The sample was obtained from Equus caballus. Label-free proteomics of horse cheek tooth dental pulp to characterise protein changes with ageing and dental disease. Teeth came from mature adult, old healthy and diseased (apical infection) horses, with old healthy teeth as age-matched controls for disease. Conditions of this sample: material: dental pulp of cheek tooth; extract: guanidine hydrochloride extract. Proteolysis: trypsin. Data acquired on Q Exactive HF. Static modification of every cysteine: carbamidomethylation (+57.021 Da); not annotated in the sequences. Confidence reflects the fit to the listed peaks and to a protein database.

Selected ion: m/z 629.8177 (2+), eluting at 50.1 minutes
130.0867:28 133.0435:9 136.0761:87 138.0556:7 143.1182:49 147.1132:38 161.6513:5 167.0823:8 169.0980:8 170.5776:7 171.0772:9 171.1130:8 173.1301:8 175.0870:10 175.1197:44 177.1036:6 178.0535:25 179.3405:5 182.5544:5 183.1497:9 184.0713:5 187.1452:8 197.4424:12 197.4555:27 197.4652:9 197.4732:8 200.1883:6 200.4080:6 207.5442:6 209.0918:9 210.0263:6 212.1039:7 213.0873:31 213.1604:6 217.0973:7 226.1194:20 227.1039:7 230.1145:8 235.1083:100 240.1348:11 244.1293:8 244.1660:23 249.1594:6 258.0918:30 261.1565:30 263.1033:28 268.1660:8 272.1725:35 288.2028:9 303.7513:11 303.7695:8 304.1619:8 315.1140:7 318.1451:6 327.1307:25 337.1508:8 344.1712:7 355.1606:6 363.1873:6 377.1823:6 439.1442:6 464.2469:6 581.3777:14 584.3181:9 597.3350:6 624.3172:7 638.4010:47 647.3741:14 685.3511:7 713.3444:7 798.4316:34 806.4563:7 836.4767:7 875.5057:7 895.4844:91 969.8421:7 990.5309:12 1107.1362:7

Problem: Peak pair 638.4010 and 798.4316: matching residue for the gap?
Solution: The spacing of 160.0306 matches cysteine (C) with carbamidomethylation, whose residue mass is 160.0306.

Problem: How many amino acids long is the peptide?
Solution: Peptide length = 11 residues.

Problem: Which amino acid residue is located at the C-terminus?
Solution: R, that is, arginine.

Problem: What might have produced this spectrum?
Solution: DFTPCGPIVPR
Confidence: 0.99

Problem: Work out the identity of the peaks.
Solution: 133.0435 -> Imm-C(cam), 175.1197 -> y1, 235.1083 -> a2, 263.1033 -> b2, 268.1660 -> internal GPI, 272.1725 -> y2, 315.1140 -> internal PCG, 581.3777 -> y5, 624.3172 -> internal PCGPIV, 638.4010 -> y6, 798.4316 -> y7, 895.4844 -> y8

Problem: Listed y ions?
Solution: y1, y2, y5, y6, y7 and y8.

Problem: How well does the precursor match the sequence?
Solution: The calculated m/z is 629.8161, so the error is +2.6 ppm.